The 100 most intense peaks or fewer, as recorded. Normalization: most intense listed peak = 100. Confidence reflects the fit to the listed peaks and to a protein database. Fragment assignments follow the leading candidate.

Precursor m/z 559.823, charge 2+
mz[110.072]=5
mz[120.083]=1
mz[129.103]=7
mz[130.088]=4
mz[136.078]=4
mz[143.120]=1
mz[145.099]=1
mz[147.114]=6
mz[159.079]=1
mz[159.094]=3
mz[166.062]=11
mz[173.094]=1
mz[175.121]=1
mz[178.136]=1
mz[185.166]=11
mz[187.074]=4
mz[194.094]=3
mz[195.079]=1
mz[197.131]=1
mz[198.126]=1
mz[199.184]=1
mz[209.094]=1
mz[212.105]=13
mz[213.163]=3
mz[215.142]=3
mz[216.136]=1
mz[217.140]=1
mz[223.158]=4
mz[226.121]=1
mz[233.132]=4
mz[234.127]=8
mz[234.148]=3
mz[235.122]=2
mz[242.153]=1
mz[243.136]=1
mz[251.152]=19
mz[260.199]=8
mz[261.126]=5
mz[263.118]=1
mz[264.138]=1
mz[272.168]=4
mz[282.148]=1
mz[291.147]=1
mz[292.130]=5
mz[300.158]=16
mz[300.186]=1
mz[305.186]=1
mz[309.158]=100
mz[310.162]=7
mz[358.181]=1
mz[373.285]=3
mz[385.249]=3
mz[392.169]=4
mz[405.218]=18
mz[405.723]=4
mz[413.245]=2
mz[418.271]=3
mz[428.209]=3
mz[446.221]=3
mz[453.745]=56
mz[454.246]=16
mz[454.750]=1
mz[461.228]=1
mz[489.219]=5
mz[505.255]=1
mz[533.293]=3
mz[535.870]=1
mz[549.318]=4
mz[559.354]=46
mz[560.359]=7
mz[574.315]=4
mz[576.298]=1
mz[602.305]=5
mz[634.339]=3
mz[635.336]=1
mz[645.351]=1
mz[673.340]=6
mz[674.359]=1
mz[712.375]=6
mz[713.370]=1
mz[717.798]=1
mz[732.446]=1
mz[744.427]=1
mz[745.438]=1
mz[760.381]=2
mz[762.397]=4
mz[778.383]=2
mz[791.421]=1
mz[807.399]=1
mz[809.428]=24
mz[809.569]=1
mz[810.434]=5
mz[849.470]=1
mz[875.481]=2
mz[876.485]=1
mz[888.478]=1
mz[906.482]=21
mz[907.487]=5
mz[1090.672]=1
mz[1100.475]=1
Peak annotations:
- 129.103: y1-H2O+
- 130.088: y1-NH3+
- 136.078: immonium Y
- 147.114: y1+
- 185.166: a2+
- 213.163: b2+
- 216.136: y2-H2O+
- 234.148: y2+
- 305.186: y3+
- 358.181: internal PPY
- 392.169: internal PYM
- 405.218: y7++
- 405.723: y7++ isotope
- 418.271: y4+
- 453.745: y8++
- 454.246: y8++ isotope
- 454.750: y8++ 2nd isotope
- 489.219: internal PPYM
- 505.255: internal PYMI
- 549.318: y5+
- 602.305: internal PPYMI
- 673.340: internal PPYMIA
- 712.375: y6+
- 791.421: y7-H2O+
- 809.428: y7+
- 810.434: y7+ isotope
- 888.478: y8-H2O+
- 906.482: y8+
- 907.487: y8+ isotope
Shortlist:
1. LVPPYMIASK 0.99
Elemental formula: C53H87N11O13S
Theoretical neutral mass: 1117.6206 Da
Matched intensity: 40%
Bond coverage: 8 of 9
Protein match: Actin-like protein 6A (ACTL6A, O96019)
Protein positions: 217-226
Protein's organism: Homo sapiens
Precursor neutral mass: 1117.631 Da
Order not shown by the fragments: L1-V2

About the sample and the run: Species: Homo sapiens. Fragmentation used: HCD.